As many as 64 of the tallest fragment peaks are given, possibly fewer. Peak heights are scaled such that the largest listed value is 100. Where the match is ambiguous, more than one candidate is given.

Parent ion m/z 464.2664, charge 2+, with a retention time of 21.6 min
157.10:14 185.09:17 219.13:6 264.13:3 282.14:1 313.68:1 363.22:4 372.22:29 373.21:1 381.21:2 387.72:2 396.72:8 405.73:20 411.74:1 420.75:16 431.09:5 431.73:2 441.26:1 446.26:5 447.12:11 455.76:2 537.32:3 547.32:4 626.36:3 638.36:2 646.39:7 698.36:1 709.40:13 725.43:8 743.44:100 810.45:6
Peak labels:
- a2, 157.10
- b2, 185.09
- y2, 219.13
- b3-H2O, 264.13
- b3, 282.14
- y7-H2O 2+, 363.22
- y7 2+, 372.22
- y4-H2O, 373.21
- b4, 381.21
- b8-H2O 2+, 396.72
- b8 2+, 405.73
- y8-H2O 2+, 411.74
- y8 2+, 420.75
- b5, 537.32
- y5, 547.32
- int. PVRTAT, 626.36
- b6, 638.36
- y6, 646.39
- b7, 709.40
- y7-H2O, 725.43
- y7, 743.44
- b8, 810.45
Peptide matches:
#1 SPPVRTATV: 99%
Modifications: none | Monoisotopic mass: 926.5185 Da | Error: -0.3 ppm | Matched intensity: 90% | Backbone bonds with an ion: 8 of 8 | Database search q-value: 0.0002 | Source protein: Bridging integrator 2 (BIN2, Q9UBW5) | Protein positions: 263-271 | Precursor neutral mass: 926.518 Da | Stretches of unproven order: none

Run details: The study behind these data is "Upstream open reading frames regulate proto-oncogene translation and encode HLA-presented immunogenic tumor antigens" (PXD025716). The sample comes from Homo sapiens. Experimental condition: material: CD34-enriched hematopoietic progenitor cells from mobilized blood; clinical group: benign (no hematological malignancy); extract: HLA class I peptides (W6/32 immunoaffinity); method: nano-LC-MS/MS, Orbitrap Fusion Lumos, CID, positive. No protease was added before measurement. Peptide fragmentation: CID.